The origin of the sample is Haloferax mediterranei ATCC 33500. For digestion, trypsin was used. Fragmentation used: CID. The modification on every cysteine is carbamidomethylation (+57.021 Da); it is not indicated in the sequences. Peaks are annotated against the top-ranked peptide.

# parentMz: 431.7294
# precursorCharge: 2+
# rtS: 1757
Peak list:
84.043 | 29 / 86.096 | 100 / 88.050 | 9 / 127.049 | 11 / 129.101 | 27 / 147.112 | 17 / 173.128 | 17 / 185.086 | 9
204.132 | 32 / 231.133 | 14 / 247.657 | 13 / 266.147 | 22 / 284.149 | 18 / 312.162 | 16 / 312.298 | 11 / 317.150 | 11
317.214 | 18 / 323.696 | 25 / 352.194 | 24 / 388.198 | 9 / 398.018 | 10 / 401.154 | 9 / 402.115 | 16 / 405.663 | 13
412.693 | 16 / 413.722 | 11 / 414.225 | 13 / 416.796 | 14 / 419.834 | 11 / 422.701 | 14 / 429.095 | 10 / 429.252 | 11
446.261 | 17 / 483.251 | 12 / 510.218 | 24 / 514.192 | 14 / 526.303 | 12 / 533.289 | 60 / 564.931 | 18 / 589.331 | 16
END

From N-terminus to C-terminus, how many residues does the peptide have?
Number of residues: 8.

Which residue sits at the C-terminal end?
K (lysine).

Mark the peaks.
* 147.112 = y1
* 204.132 = y2
* 317.214 = y3
* 446.261 = y4
* 533.289 = y5
* 323.696 = y6²⁺
* 129.101 = y1-H2O
* 84.043 = imm. E-H2O
* 86.096 = imm. L/I

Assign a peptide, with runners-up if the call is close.
ESLSELGK 99%

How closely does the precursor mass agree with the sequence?
The error is -0.1 ppm relative to the theoretical m/z of 431.7295.